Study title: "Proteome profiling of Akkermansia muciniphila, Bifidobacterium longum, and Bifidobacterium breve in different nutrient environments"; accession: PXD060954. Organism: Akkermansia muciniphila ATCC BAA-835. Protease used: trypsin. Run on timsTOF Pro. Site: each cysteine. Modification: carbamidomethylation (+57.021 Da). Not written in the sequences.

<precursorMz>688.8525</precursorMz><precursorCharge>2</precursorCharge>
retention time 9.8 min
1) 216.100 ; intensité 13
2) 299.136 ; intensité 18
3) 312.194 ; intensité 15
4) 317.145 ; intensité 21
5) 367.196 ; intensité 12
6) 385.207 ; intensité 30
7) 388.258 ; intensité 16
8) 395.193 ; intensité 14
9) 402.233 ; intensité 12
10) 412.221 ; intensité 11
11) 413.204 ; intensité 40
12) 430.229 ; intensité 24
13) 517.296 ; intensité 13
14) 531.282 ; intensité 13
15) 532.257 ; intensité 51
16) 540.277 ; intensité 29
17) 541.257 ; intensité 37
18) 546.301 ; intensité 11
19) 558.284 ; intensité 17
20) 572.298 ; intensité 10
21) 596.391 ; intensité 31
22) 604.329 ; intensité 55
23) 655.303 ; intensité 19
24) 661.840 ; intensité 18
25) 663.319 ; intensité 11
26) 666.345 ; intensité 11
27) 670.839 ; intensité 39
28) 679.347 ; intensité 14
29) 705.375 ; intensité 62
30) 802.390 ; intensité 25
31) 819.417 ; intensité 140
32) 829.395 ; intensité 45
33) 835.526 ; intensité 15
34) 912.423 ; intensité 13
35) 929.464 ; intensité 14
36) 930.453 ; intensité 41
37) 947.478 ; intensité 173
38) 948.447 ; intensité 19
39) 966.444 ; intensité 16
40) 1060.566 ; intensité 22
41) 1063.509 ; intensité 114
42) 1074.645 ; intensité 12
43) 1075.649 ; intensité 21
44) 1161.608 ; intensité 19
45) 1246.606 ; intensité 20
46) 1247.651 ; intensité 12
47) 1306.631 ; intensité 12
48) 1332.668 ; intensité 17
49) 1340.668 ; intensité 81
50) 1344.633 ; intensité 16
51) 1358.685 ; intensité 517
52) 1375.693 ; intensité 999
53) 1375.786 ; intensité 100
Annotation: 388.258: y3 +QLK, 517.296: y4 +E, 604.329: y5 +S, 705.375: y6 +T, 819.417: y7 +N, 947.478: y8 +Q, 1060.566: y9 +I, 1161.608: y10 +T, 216.100: b2 +QS, 317.145: b3 +T, 430.229: b4 +I, 558.284: b5 +Q, 802.390: y7-NH3, 929.464: y8-H2O, 930.453: y8-NH3, 572.298: y10-H2O²⁺, 299.136: b3-H2O, 412.221: b4-H2O, 413.204: b4-NH3, 540.277: b5-H2O, 541.257: b5-NH3, 655.303: b6-NH3, 402.233: a4
Possible sequences:
1. QSTIQNTSEQLK	high
Organism: Akkermansia muciniphila; Observed mass: 1375.690 Da